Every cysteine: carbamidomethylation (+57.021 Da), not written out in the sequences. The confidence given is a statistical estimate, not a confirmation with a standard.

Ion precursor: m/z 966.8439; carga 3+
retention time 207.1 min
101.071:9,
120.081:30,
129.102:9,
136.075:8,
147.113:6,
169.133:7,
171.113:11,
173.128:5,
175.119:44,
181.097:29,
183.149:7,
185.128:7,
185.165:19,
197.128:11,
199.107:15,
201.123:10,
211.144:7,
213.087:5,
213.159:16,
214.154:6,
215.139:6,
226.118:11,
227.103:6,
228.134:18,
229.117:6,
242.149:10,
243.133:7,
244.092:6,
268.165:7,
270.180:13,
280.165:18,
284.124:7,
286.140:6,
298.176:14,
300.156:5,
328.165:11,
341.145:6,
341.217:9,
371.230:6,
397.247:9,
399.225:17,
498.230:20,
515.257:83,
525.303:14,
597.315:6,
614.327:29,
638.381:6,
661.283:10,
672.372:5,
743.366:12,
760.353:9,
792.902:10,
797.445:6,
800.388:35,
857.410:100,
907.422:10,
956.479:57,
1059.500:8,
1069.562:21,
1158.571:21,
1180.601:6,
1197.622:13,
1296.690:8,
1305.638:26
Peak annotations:
y1 +R: 175.12
y4 +PQD: 515.26
y5 +V: 614.33
y6 +E: 743.37
y7 +G: 800.39
y8 +G: 857.41
y9 +V: 956.48
y10 +L: 1069.56
y11 +Q: 1197.62
y12 +V: 1296.69
b2 +VI: 213.16
b3 +G: 270.18
b4 +E: 399.23
b8: 797.45
b10 +M(ox)D: 1059.50
b11 +V: 1158.57
b12 +F: 1305.64
y4-NH3: 498.23
y11-NH3: 1180.60
a2: 185.17
a4: 371.23
int. VP-CO: 169.13
int. IG: 171.11
int. SL-CO: 173.13
int. PT-H2O: 181.10
int. VP: 197.13
int. PT: 199.11
int. SL: 201.12
int. QL-CO: 214.15
int. PQ: 226.12
int. EP: 227.10
int. VQ: 228.13
int. EV: 229.12
int. QL: 242.15
int. QD: 244.09
int. PTV-H2O: 280.17
int. GEP: 284.12
int. PTS: 286.14
int. PTV: 298.18
int. IGE: 300.16
int. PQD: 341.15
int. VQL: 341.22
int. PTVV: 397.25
int. PTVVQ: 525.30
int. PTSLM(ox)D: 661.28
imm Q: 101.07
imm F: 120.08
Putative peptide: VIGEPTSLM(ox)DVFPTVVQLVGGEVPQDR
Confidence: 99%
Other possibilities: none close
Mods: oxidation on M9; Monoisotopic mass: 2897.4845 Da; Bond coverage: 17 of 26; Source protein: Arylsulfatase D (ARSD, P51689); Location: 407-433; Neutral mass: 2897.510 Da; Residues the ladder does not order: V1-I2, P5-L8, M9-D10, P13-V15, P24-D26

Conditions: The sample analysed here came from Homo sapiens. Sample details: material: breast tumour tissue (FFPE) spiked with super-SILAC mix. The peptides come from proteins digested with trypsin. The data were collected using HCD fragmentation.